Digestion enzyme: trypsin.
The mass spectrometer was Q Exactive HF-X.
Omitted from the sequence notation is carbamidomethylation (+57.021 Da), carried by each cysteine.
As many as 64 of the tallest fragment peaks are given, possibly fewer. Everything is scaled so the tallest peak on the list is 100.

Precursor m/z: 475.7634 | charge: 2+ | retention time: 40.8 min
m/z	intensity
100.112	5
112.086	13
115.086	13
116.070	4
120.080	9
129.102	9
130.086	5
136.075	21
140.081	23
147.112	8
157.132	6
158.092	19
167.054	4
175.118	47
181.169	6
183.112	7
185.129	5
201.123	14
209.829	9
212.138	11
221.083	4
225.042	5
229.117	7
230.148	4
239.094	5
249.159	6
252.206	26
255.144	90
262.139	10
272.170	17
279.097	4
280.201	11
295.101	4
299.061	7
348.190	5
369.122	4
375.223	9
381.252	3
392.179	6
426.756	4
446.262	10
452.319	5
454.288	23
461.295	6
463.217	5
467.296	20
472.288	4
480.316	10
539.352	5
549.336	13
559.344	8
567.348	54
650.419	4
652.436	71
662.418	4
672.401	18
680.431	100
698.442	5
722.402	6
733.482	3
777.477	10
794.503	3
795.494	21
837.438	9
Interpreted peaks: y1 +K (147.112), y2 +D (262.139), y3 +L (375.223), y4 +A (446.262), y5 +L (559.344), y6 +Y (722.402), y7 +D (837.438), b2 +LD (229.117), b3 +Y (392.179), y1-H2O (129.102), y1-NH3 (130.086), a2 (201.123), Y immonium (136.075)
Peptide matches: {"LDYLALDK": "90%"}
Modifications: none
Molecular formula: C44H71N9O14
Calculated mass: 949.5120 Da
Precursor mass error: +0.2 ppm
Neutral mass: 949.512 Da